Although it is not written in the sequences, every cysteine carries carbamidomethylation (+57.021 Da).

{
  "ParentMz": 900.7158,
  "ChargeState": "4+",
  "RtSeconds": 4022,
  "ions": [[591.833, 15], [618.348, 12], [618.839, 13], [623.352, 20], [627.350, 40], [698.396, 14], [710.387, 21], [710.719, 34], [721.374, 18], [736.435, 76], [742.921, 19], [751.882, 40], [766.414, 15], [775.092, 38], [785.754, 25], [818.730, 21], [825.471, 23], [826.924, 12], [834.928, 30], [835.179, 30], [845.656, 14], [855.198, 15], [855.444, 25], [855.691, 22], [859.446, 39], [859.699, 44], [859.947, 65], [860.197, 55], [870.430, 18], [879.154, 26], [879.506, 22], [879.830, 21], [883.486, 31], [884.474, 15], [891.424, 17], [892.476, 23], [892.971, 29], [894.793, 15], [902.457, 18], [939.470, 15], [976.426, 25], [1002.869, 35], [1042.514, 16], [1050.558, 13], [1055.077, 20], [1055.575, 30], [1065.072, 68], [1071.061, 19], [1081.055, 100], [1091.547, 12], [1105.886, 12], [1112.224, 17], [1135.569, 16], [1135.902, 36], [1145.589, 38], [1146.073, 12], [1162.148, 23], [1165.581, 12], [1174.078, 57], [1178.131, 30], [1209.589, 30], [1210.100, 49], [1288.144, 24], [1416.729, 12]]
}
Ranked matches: {"VNRAGISNLTGVAGNQNVQGEDQKKLDVVSNEVF": "60%", "another sequence or form": "40%"}
Peak annotations: 1174.078: y21^2+, 1210.100: y22^2+ isotope, 627.350: b13^2+, 751.882: y13-H2O^2+, 1145.589: y20^2+, 883.486: b18^2+, 1209.589: y22^2+, 891.424: y8-NH3, 591.833: b12^2+, 698.396: b7, 618.839: b13-NH3^2+, 618.348: b13-H2O^2+, 1165.581: y21-NH3^2+

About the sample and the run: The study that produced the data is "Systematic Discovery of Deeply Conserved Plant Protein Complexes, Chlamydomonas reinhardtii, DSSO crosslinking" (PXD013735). The sample material stems from Chlamydomonas reinhardtii. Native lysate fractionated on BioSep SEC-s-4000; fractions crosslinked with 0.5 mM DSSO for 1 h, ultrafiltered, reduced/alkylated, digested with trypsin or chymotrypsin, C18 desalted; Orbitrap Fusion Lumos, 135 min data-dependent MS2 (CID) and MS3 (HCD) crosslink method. The sample: run type: fraction series; strain: UTEX 90; material: whole-cell native extract; treatment: DSSO crosslinking (0.5 mM, 1 hour); extract: size exclusion chromatography fraction of native extract; fraction: SEC fraction 6. Protease for the digest: chymotrypsin. Setup: Orbitrap Fusion Lumos, CID.